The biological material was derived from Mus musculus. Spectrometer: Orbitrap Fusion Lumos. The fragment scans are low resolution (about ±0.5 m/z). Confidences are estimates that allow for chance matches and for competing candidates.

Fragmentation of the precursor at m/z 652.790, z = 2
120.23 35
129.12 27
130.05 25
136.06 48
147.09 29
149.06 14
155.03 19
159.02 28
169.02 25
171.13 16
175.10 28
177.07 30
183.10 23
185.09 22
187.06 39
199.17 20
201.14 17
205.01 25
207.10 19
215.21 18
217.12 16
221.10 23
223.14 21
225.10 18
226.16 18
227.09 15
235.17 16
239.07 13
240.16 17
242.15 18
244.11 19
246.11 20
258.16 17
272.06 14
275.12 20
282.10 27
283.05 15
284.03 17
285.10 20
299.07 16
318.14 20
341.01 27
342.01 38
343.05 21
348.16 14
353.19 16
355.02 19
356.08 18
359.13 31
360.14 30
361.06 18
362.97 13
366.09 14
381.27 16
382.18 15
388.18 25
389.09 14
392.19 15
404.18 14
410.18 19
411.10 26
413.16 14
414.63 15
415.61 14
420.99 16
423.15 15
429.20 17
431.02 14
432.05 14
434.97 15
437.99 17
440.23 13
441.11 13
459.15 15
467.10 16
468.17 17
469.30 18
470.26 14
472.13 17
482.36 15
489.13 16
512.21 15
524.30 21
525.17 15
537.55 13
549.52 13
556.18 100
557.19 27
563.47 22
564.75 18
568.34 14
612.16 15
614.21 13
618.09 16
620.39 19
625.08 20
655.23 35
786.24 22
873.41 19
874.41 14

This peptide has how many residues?
Residue count: 11.

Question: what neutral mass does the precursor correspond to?
M = (m/z − 1.00728) × 2 = 1303.565 Da.

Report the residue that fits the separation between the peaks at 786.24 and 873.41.
Observed 87.17, residue mass 87.03, matched to serine (S).

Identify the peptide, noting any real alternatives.
- T[+79.9663]CFSMVPALQK	0.95

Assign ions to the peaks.
147.09	y1
275.12	y2
388.18	y3
459.15	y4
556.18	y5
655.23	y6
786.24	y7
873.41	y8
187.06	b2-H3PO4
420.99	b4-H3PO4
120.23	imm F
557.19	y5 iso1
874.41	y8 iso1

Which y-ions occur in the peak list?
y1, y2, y3, y4, y5, y6, y7 and y8.

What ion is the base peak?
m/z 556.18 corresponds to y5, i.e. the last 5 residues (PALQK), charge 1+.

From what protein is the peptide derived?
Isochorismatase domain-containing protein 2A (Isoc2a, P85094), residues 83 to 93.

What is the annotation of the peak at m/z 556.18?
m/z 556.18 is identified as y5, representing the last 5 residues (PALQK), charge 1+.